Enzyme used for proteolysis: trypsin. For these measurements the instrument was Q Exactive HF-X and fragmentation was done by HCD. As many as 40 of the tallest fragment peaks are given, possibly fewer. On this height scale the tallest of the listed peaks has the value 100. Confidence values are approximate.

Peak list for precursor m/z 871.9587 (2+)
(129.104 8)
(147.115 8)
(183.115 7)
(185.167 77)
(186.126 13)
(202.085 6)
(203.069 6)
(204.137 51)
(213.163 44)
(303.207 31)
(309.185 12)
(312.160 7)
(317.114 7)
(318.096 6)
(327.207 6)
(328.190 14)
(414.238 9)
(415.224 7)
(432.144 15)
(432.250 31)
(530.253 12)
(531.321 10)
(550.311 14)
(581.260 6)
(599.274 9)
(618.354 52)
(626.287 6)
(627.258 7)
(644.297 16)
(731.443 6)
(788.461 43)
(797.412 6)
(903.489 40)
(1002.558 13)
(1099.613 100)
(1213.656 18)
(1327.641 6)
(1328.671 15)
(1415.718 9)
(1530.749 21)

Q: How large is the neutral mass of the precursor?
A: Subtract 1.00728 from the m/z and multiply the result by 2: 1741.903 Da.

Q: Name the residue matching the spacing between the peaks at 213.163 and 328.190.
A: The gap is 115.027, which matches asparagine (N) with deamidation, residue mass 115.027.

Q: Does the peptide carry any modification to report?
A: Yes. What should be reported: deamidation on N3.

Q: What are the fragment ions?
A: 129.104: y1-H2O | 147.115: y1 | 185.167: a2 | 186.126: y2-H2O | 203.069: int. N(deam)S | 204.137: y2 | 213.163: b2 | 303.207: y3 | 312.160: int. PVD | 317.114: int. SDN | 318.096: int. N(deam)SD | 328.190: b3 | 414.238: y4-H2O | 415.224: b4 | 432.144: int. N(deam)SDN | 432.250: y4 | 530.253: b5 | 531.321: y5 | 550.311: y11++ | 618.354: y6 | 626.287: b6-H2O | 644.297: b6 | 731.443: y7 | 788.461: y8 | 903.489: y9 | 1002.558: y10 | 1099.613: y11 | 1213.656: y12 | 1415.718: y14 | 1530.749: y15

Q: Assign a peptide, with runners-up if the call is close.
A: IVN(deam)SDNPVDGISVEVGK [99%]

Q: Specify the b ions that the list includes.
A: b2, b3, b4, b5 and b6.

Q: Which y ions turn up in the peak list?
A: y1, y2, y3, y4, y5, y6, y7, y8, y9, y10, y11, y12, y14 and y15.